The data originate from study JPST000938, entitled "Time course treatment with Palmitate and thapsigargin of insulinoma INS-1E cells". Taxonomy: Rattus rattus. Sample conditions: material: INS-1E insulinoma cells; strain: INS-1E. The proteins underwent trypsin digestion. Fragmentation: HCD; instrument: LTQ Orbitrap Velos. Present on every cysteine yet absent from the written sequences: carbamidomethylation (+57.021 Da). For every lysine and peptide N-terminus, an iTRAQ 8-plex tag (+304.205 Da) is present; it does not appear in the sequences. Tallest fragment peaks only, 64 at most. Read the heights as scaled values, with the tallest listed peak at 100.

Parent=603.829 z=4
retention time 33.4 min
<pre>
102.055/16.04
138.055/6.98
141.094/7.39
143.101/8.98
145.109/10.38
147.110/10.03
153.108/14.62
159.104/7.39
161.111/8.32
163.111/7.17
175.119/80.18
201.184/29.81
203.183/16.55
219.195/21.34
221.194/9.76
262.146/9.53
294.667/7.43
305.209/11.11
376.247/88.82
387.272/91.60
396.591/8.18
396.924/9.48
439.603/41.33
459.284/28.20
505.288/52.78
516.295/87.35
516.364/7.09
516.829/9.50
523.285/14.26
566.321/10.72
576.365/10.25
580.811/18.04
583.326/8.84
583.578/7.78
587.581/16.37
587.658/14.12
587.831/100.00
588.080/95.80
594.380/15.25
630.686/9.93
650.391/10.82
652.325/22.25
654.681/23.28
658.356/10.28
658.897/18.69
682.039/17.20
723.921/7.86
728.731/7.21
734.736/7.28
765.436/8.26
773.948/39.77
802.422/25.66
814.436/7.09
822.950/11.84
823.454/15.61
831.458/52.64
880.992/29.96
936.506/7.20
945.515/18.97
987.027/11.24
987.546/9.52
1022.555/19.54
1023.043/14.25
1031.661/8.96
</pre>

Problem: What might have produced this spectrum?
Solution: AM[+15.9949]EVDTEERPKDLVR
Estimated confidence: 99%
Next best: nothing close

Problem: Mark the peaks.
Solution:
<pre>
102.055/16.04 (imm E)
138.055/6.98 (n/a)
141.094/7.39 (n/a)
143.101/8.98 (n/a)
145.109/10.38 (n/a)
147.110/10.03 (n/a)
153.108/14.62 (n/a)
159.104/7.39 (n/a)
161.111/8.32 (n/a)
163.111/7.17 (n/a)
175.119/80.18 (y1)
201.184/29.81 (n/a)
203.183/16.55 (n/a)
219.195/21.34 (n/a)
221.194/9.76 (n/a)
262.146/9.53 (n/a)
294.667/7.43 (n/a)
305.209/11.11 (intact tag)
376.247/88.82 (b1)
387.272/91.60 (y3)
396.591/8.18 (y7^3+)
396.924/9.48 (y7^3+ iso1)
439.603/41.33 (y8^3+)
459.284/28.20 (y5-NH3^2+)
505.288/52.78 (n/a)
516.295/87.35 (y10^3+)
516.364/7.09 (n/a)
516.829/9.50 (n/a)
523.285/14.26 (b2)
566.321/10.72 (n/a)
576.365/10.25 (n/a)
580.811/18.04 (n/a)
583.326/8.84 (n/a)
583.578/7.78 (n/a)
587.581/16.37 (n/a)
587.658/14.12 (y12^3+)
587.831/100.00 (p-CH4SO^4+)
588.080/95.80 (p-CH4SO^4+ iso1)
594.380/15.25 (y7^2+)
630.686/9.93 (y13^3+)
650.391/10.82 (y8-NH3^2+)
652.325/22.25 (b3)
654.681/23.28 (n/a)
658.356/10.28 (n/a)
658.897/18.69 (y8^2+)
682.039/17.20 (n/a)
723.921/7.86 (n/a)
728.731/7.21 (n/a)
734.736/7.28 (n/a)
765.436/8.26 (y10-NH3^2+)
773.948/39.77 (y10^2+)
802.422/25.66 (b5-CH4SO)
814.436/7.09 (n/a)
822.950/11.84 (y11-NH3^2+)
823.454/15.61 (y11-NH3^2+ iso1)
831.458/52.64 (y11^2+)
880.992/29.96 (y12^2+)
936.506/7.20 (y13-H2O^2+)
945.515/18.97 (y13^2+)
987.027/11.24 (n/a)
987.546/9.52 (n/a)
1022.555/19.54 (n/a)
1023.043/14.25 (n/a)
1031.661/8.96 (y6)
</pre>

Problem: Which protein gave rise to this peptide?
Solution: Nucleolar protein 16 (Nop16, Q1RP77, Rattus norvegicus), residues 75 to 89.

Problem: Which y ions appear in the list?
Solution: y1, y3, y6, y7, y8, y10, y11, y12 and y13.